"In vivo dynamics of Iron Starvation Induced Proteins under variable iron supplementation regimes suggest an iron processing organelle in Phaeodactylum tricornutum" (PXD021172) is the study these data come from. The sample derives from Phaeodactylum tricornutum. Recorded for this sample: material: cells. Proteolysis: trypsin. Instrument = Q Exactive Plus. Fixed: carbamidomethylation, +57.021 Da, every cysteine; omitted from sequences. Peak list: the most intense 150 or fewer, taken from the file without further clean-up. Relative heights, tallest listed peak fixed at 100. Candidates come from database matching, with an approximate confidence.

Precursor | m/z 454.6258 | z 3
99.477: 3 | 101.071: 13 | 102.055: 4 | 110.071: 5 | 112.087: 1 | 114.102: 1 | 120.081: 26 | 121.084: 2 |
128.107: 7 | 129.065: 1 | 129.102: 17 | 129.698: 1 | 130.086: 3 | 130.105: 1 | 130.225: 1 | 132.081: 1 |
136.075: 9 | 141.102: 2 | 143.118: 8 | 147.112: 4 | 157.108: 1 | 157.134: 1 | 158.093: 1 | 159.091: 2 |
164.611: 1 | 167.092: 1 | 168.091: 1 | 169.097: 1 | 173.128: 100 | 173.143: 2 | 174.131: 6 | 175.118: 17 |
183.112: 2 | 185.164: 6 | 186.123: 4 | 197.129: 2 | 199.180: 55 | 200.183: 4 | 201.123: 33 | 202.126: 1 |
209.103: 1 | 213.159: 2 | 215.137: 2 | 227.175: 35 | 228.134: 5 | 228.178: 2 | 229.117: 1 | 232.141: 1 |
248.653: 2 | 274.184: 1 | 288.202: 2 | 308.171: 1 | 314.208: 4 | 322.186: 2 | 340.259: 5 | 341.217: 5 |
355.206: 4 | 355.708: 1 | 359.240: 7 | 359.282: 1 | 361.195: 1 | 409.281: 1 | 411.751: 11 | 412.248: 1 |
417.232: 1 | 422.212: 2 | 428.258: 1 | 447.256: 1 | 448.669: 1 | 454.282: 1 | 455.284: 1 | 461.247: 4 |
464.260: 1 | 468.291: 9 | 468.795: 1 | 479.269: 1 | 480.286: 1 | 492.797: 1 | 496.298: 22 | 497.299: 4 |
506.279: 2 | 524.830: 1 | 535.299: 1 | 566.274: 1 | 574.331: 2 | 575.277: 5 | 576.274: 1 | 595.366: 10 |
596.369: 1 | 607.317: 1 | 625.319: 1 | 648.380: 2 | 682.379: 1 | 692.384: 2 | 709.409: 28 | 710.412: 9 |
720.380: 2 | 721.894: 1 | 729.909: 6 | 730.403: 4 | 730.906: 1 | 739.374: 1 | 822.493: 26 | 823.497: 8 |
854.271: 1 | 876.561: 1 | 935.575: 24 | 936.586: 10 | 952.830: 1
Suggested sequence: TVIILLNVHALR - 99%
PTMs: none
Molecular formula: C63H112N18O15
Theoretical neutral mass: 1360.8555 Da
Precursor mass error: +0.1 ppm
Share of listed intensity explained: 73%
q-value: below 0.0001
Source protein: Replication factor-A protein 1 N-terminal domain-containing protein (PTTT1_LOCUS14789, A0A8J9T064)
Position in protein: 47-58
What each peak is: 175.118 -> y1, 288.202 -> y2, 359.240 -> y3, 496.298 -> y4, 248.653 -> y4++, 595.366 -> y5, 709.409 -> y6, 355.206 -> y6++, 822.493 -> y7, 411.751 -> y7++, 935.575 -> y8, 468.291 -> y8++, 524.830 -> y9++, 201.123 -> b2, 314.208 -> b3, 157.108 -> y1-H2O, 158.093 -> y1-NH3, 479.269 -> y4-NH3, 692.384 -> y6-NH3, 183.112 -> b2-H2O, 409.281 -> b4-H2O, 173.128 -> a2, 185.164 -> int VI-CO, 199.180 -> int II-CO, 209.103 -> int HA, 213.159 -> int VI, 227.175 -> int II, 228.134 -> int LN, 308.171 -> int VHA, 322.186 -> int HAL, 340.259 -> int IIL, 341.217 -> int LLN, 422.212 -> int NVHA, 464.260 -> int LNVH, 110.071 -> immonium H, 112.087 -> immonium R-NH3, 174.131 -> a2 isotope, 200.183 -> int II-CO isotope, 202.126 -> b2 isotope, 228.178 -> int II isotope, 355.708 -> y6++ isotope, 468.795 -> y8++ isotope, 497.299 -> y4 isotope, 596.369 -> y5 isotope, 710.412 -> y6 isotope, 823.497 -> y7 isotope, 936.586 -> y8 isotope